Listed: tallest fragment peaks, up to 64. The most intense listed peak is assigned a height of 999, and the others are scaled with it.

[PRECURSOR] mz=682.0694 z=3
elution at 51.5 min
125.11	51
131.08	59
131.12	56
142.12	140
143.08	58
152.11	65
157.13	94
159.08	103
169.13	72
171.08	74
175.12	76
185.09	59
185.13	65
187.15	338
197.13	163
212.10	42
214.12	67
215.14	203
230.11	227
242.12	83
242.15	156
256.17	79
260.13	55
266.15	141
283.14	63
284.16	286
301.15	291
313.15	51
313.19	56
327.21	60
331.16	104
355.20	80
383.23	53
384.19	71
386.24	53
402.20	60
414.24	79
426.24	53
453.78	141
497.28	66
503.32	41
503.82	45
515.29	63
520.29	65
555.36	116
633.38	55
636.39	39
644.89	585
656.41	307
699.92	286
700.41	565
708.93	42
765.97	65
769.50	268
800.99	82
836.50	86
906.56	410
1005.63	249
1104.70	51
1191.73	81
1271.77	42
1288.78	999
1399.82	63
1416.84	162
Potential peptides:
* LTSAAAIQPSVVHITGPLIR (almost certain)
Modified residues: none
Formula: C92H158N26O26
Mass error: +1.1 ppm
Bond coverage: 14 of 19
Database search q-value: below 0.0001
Protein: EIF-2-alpha kinase activator GCN1 (LOC113504678, A0A7E5WRW0)
Organism: Trichoplusia ni
Precursor neutral mass: 2043.186 Da
Order taken from the database: L1-T2, S3-A4, G16-I19
Peak identities:
131.08: int SA-CO
143.08: int AA
157.13: int AI-CO
159.08: int SA
175.12: y1
185.09: int PS
185.13: int AI
187.15: a2
197.13: b2-H2O
212.10: int SAA-H2O
214.12: int AAA
215.14: b2
230.11: int SAA
242.12: int TSA-H2O
242.15: int IQ
256.17: int AAI
260.13: int TSA
284.16: b3-H2O
301.15: int SAAA
313.15: int QPS
313.19: int AIQ
327.21: int AAAI
331.16: int TSAA
355.20: b4-H2O
383.23: int PSVV
426.24: b5-H2O
453.78: y8^2
497.28: b6-H2O
503.32: y9^2
503.82: y9^2 M+1
515.29: b6
520.29: int PSVVH
555.36: y5
633.38: int PSVVHI
644.89: y12^2
656.41: y6
699.92: y13-H2O^2
700.41: y13-NH3^2
708.93: y13^2
769.50: y7
800.99: y15^2
836.50: y16^2
906.56: y8
1005.63: y9
1104.70: y10
1191.73: y11
1288.78: y12
1399.82: y13-NH3
1416.84: y13

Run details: The sample was taken from Trichoplusia ni. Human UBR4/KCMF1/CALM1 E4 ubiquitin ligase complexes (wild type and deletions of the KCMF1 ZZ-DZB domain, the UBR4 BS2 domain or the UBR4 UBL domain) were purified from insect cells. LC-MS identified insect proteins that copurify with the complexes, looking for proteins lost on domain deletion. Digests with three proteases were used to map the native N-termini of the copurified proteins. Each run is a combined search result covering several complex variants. Sample conditions: strain: High Five cells; material: purified recombinant human UBR4/KCMF1/CALM1 complex with copurified insect proteins; extract: HisTrap affinity and size-exclusion purification. The digest was prepared with trypsin. Fragmentation was carried out by HCD, with Orbitrap Exploris 480 as the instrument.